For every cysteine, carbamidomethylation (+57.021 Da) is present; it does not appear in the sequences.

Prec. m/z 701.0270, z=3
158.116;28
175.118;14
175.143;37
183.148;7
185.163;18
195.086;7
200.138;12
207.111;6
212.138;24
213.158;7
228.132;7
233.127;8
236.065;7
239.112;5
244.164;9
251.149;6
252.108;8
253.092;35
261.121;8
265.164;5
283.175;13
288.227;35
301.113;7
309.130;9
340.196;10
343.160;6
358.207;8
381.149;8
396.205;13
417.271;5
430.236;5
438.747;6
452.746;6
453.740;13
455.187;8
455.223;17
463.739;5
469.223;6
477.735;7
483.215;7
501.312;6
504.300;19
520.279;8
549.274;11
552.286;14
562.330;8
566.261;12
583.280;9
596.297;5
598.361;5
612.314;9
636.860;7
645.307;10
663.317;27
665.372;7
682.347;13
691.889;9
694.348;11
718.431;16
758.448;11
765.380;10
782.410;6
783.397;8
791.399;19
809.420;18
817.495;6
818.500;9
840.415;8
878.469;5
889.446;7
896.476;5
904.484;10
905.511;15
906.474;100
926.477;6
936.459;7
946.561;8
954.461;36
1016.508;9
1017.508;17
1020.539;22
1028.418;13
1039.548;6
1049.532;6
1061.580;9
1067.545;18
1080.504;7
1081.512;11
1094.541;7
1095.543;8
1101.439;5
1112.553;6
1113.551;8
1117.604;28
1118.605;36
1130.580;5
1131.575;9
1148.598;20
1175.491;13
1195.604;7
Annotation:
y9	906.474
b8	954.461
b9	1067.545
y8	809.420
y10-NH3	1017.508
y5	552.286
y9²⁺	453.740
y8-H2O²⁺	396.205
internal PGSIGH	549.274
y3-H2O	340.196
internal GHN	309.130
y2	244.164
b5	612.314
y3	358.207
b7	840.415
internal PITHI	562.330
b2	261.121
a2	233.127
y6	665.372
b8²⁺	477.735
y9-NH3	889.446
b10	1195.604
b8-H2O	936.459
internal IDN	343.160
b8-NH3²⁺	469.223
a9	1039.548
b9-H2O	1049.532
y11-NH3	1130.580
Sequence: YPITHIDNIQPGSIGHNPK
Conf.: high, 99%
Also possible: none found
Molecular formula: C94H145N27O28
Calculated monoisotopic mass: 2100.0752 Da
Explained intensity: 31%
Bonds covered: 11 of 18
Protein: Phosphoenolpyruvate carboxykinase (ATP) (pckA, A5FK68)
Species: Flavobacterium johnsoniae
Neutral mass: 2100.059 Da

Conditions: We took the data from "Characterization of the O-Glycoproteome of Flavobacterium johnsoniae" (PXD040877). This one is from Flavobacterium johnsoniae UW101. Experimental condition: strain: UW101; material: soluble fraction; extract: SDS-PAGE gel bands, trypsin digest. Enzyme: trypsin. Instrument used: Orbitrap Fusion Lumos.